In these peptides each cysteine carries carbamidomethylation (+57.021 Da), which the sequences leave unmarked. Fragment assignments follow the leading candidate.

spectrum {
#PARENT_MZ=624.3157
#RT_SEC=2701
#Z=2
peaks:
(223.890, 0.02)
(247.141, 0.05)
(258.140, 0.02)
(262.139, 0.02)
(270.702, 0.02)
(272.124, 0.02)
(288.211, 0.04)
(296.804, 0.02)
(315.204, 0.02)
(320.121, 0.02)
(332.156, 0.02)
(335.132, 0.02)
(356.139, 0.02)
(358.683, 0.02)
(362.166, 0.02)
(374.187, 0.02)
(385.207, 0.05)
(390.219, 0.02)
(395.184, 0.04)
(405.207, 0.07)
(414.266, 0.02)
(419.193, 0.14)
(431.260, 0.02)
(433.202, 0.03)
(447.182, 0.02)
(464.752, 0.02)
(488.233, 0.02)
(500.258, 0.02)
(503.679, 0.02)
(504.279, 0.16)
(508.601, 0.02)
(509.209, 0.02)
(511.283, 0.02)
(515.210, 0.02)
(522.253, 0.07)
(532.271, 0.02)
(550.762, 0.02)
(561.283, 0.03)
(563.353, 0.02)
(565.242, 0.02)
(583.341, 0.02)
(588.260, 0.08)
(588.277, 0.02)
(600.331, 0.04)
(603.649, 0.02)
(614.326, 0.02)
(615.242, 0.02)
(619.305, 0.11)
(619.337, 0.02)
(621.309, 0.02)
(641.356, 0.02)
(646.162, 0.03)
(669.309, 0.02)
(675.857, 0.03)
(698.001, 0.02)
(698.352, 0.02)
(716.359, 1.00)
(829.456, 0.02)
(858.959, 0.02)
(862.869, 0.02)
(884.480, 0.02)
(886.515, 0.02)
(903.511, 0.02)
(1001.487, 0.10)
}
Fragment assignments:
262.14: y2
522.25: y4
619.31: y5
716.36: y6
358.68: y6^2
1001.49: y9
247.14: b2
362.17: b3
419.19: b4
532.27: b5
698.35: y6-H2O
504.28: a5
320.12: internal FDG
Potential peptides:
* VFDGIPPPYDK (99%)
Molecular formula: C60H86N12O17 | Precursor error: -5.2 ppm | Backbone bonds with an ion: 7 of 10 | Measured neutral mass: 1246.617 Da | Residues whose order the peaks leave open: V1-F2, P8-Y9, D10-K11

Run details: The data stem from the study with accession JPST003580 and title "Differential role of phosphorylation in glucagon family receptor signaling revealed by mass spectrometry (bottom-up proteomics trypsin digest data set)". This sample is of Homo sapiens origin. Sample details: strain: FreeStyle 293-F; material: cells; treatment: biotinylated GCGR agonist; dose: 1 µM; time: 10 min. Protein digestion was performed with trypsin.